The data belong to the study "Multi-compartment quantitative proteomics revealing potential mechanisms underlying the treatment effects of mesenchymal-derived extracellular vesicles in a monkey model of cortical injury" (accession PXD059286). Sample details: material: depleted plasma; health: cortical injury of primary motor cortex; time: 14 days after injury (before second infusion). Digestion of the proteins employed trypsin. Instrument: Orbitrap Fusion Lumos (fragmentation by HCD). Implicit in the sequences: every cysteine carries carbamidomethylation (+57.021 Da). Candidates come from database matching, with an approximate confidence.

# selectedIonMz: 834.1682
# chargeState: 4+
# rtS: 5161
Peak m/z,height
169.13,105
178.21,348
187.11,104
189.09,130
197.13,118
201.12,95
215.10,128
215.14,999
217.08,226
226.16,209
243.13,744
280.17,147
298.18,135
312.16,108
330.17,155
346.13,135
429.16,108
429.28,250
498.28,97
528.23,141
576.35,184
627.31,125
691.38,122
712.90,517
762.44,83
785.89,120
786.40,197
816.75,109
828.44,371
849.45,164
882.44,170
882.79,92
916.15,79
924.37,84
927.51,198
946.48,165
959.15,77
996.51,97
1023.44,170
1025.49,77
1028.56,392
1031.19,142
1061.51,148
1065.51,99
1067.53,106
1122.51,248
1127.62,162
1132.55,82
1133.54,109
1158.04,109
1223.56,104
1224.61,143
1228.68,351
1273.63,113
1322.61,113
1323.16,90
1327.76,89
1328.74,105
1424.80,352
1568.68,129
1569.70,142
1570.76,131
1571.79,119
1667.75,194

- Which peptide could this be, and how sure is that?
  LESEETVVLEAHDAN[+0.9840]GDVPVTVTVHDFPGKK - fairly confident

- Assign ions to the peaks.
  169.13 [int(VP-28)], 187.11 [int(DV-28)], 189.09 [int(ES-28)], 197.13 [int(VP)], 201.12 [int(TV)], 215.10 [int(DV)], 215.14 [a2], 217.08 [int(ES)], 243.13 [b2], 280.17 [y5-17(2+)], 298.18 [int(PVT)], 312.16 [b3-18], 330.17 [b3], 346.13 [int(ESE)], 429.28 [y4], 576.35 [y5], 691.38 [y6], 712.90 [y13(2+)], 762.44 [y14(2+)], 828.44 [y7], 849.45 [y24(3+)], 916.15 [y26(3+)], 927.51 [y8], 959.15 [y27(3+)], 1028.56 [y9], 1031.19 [y29(3+)], 1067.53 [y20(2+)], 1127.62 [y10], 1228.68 [y11], 1273.63 [y24(2+)], 1327.76 [y12], 1424.80 [y13]